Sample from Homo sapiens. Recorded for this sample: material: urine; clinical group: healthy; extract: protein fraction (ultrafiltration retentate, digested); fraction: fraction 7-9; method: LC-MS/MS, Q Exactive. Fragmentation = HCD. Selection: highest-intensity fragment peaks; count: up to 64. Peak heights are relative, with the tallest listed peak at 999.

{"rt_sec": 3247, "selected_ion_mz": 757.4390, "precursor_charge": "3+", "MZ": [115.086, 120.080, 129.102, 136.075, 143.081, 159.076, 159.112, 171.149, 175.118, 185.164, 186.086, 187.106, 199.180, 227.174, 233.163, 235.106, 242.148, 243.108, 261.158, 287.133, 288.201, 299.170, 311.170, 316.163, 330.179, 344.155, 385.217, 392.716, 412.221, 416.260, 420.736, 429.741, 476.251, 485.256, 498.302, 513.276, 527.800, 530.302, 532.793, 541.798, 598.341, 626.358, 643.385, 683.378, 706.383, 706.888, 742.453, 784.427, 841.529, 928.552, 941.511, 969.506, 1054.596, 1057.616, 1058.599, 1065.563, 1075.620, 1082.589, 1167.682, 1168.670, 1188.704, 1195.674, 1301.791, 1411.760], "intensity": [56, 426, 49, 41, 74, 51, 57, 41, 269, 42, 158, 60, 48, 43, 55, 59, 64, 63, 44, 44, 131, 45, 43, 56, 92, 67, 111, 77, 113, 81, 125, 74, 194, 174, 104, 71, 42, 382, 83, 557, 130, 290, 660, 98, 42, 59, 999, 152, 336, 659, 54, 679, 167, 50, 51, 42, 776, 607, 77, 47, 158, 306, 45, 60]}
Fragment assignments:
m/z 120.08: Imm-F
m/z 159.08: int. GT
m/z 159.11: int. SV-28
m/z 175.12: y1
m/z 186.09: int. QG
m/z 187.11: int. SV
m/z 199.18: int. LL-28
m/z 227.17: int. LL
m/z 233.16: int. LF-28
m/z 235.11: int. FS
m/z 242.15: int. IQ
m/z 243.11: int. NQ
m/z 261.16: int. LF
m/z 287.13: int. QGT
m/z 288.20: y2
m/z 299.17: int. IQG
m/z 344.16: int. QGTG
m/z 385.22: b3
m/z 392.72: b7^2
m/z 412.22: b8-18^2
m/z 416.26: y3
m/z 476.25: b9-18^2
m/z 485.26: b9^2
m/z 498.30: b4
m/z 513.28: y4-17
m/z 530.30: y4
m/z 532.79: b10-18^2
m/z 541.80: b10^2
m/z 598.34: b11^2
m/z 626.36: b5
m/z 643.39: y5
m/z 683.38: b6
m/z 706.38: b13-18^2
m/z 706.89: b13-18^2 13C
m/z 742.45: y6
m/z 784.43: b7
m/z 841.53: y7
m/z 928.55: y8
m/z 941.51: a9
m/z 969.51: b9
m/z 1054.60: a10
m/z 1058.60: y9-17
m/z 1065.56: b10-17
m/z 1075.62: y9
m/z 1082.59: b10
m/z 1167.68: a11
m/z 1188.70: y10
m/z 1195.67: b11
m/z 1301.79: y11
m/z 1411.76: b13-18
Top candidate: RLDIQGTGQLLFSVVINQLR [confident]
Modified residues: none; Chemical formula: C101H172N30O29; Mass error: +2.0 ppm; From protein: Polymeric immunoglobulin receptor (PIGR, P01833); Residues: 192-211; Residues whose order the peaks leave open: R1-D3, G8-Q9